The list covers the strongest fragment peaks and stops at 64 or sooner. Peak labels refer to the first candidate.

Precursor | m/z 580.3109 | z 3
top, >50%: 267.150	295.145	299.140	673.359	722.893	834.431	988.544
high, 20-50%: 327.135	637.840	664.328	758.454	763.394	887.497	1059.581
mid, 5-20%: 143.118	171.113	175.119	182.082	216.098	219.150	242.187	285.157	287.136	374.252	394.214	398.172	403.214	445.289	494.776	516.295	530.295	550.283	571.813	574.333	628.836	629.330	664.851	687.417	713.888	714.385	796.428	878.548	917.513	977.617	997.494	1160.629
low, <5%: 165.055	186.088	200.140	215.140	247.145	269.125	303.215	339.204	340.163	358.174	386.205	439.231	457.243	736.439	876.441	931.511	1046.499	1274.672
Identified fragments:
175.119: y_1
303.215: y_2
374.252: y_3
445.289: y_4
574.333: y_5
687.417: y_6
758.454: y_7
887.497: y_8
988.544: y_9
494.776: y_9 2+
1059.581: y_10
530.295: y_10 2+
1160.629: y_11
1274.672: y_12
637.840: y_12 2+
673.359: y_13 2+
722.893: y_14 2+
796.428: y_15 2+
295.145: b_2
394.214: b_3
571.813: y_11-H2O 2+
628.836: y_12-H2O 2+
629.330: y_12-NH3 2+
664.851: y_13-NH3 2+
713.888: y_14-H2O 2+
714.385: y_14-NH3 2+
267.150: a_2
143.118: int. VA-CO
171.113: int. VA
186.088: int. AN
200.140: int. AK
216.098: int. NT
219.150: int. FV-CO
247.145: int. FV
269.125: int. ANT-H2O
285.157: int. VAN
287.136: int. ANT
358.174: int. ANTA
386.205: int. VANT
Best hit: FFVANTATEALEAAKR [99%]
Modified residues: none | Formula: C78H123N21O24 | Calculated mass: 1737.9050 Da | Precursor error: +3.4 ppm | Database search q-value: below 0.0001 | Protein: Succinate--CoA ligase [GDP-forming] subunit beta, mitochondrial (SUCLG2, A0A061I209) | Protein's organism: Cricetulus griseus | Measured neutral mass: 1737.911 Da | Order taken from the database: none
Likely also present: YYAVNFPMR/2 at m/z 580.78, with b_2 327.135, b_3 398.172, y_3 403.214, y_4 550.283, y_5 664.328, y_6 763.394, y_7 834.431, y_8 997.494

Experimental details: The sample is from Cricetulus griseus. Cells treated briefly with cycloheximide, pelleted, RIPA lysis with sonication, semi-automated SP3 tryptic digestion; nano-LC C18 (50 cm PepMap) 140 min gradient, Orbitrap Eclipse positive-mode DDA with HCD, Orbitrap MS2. Sample conditions: strain: CHO-K1GS (non-antibody producing); material: cell pellet; medium: CD FortiCHO with 4 mM L-glutamine; treatment: cycloheximide before harvest; dose: 100 µg/ml for 5 min; time: 96 h (exponential phase). Digest: trypsin. Instrument: Orbitrap Eclipse (fragmentation by HCD).